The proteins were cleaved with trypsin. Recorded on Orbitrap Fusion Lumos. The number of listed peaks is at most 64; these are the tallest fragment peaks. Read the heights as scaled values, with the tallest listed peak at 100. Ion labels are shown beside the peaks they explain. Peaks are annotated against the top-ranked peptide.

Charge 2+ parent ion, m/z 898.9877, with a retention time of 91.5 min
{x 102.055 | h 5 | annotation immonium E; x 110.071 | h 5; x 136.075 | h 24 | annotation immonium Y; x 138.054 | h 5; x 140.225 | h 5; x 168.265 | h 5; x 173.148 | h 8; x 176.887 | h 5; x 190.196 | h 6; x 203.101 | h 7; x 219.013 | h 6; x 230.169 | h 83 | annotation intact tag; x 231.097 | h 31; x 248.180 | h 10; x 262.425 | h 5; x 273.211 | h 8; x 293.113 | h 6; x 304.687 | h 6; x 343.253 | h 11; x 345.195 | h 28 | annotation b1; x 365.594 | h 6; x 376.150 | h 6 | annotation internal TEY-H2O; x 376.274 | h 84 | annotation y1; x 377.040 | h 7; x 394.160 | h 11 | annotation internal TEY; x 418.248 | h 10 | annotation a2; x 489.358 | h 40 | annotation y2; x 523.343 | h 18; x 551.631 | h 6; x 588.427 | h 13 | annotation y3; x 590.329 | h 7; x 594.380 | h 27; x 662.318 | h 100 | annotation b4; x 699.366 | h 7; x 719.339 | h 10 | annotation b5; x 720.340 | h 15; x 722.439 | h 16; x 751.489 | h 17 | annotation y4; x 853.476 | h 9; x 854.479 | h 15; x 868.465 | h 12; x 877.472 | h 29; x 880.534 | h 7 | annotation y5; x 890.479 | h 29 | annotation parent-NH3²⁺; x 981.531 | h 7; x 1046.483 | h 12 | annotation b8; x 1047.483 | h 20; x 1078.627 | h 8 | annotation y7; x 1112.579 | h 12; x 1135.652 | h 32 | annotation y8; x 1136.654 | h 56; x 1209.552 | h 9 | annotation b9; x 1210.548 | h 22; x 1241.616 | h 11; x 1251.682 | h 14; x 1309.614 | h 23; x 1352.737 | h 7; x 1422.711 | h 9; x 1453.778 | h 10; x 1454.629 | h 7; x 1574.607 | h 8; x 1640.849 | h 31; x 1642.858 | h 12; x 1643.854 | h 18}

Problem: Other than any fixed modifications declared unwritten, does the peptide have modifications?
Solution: Yes, it carries a TMT 6/10/11-plex tag on the N-terminus and a TMT 6/10/11-plex tag on K12.

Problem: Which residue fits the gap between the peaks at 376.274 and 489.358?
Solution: The separation is 113.084, consistent with leucine or isoleucine (L/I) at residue mass 113.084.

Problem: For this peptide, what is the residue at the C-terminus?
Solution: Lysine (K)

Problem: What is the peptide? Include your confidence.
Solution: [+229.1629]-DTTDGPTEYVLK[+229.1629]
How sure: confident